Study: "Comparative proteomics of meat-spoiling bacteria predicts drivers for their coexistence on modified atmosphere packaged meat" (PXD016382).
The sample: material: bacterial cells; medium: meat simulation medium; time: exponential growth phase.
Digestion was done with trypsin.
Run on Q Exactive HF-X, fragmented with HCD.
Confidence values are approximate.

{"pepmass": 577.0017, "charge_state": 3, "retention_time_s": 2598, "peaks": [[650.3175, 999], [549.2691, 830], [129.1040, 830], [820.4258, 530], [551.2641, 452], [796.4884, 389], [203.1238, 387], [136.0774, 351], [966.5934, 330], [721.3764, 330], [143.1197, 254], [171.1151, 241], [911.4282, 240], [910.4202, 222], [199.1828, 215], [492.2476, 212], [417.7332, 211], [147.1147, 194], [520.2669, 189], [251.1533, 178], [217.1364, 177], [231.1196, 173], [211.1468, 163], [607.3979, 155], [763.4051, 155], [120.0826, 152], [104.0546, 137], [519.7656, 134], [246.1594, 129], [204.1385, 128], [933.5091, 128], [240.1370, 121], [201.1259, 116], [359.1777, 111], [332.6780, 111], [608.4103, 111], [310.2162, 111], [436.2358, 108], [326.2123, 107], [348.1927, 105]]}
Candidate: MVQKPLVIGITGGSGSGK (99%)
Modifications: none
Elemental formula: C75H133N21O23S
Calculated monoisotopic mass: 1727.9604 Da
Error: +13.2 ppm
Intensity explained: 63%
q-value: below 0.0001
Measured neutral mass: 1727.983 Da
Residues whose order the peaks leave open: M1-V2, K4-V7, G13-S14, G15-S16
Fragment annotation:
650.3175 → y8
549.2691 → y7
129.1040 → y1-H2O
820.4258 → y10
796.4884 → b7
203.1238 → a2
966.5934 → b9
143.1197 → int(IG-CO)
171.1151 → int(IG)
492.2476 → y6
147.1147 → y1
231.1196 → b2
211.1468 → int(PL)
763.4051 → y9
104.0546 → immonium M
204.1385 → y2
933.5091 → y11
359.1777 → b3
310.2162 → int(PLV)
348.1927 → y4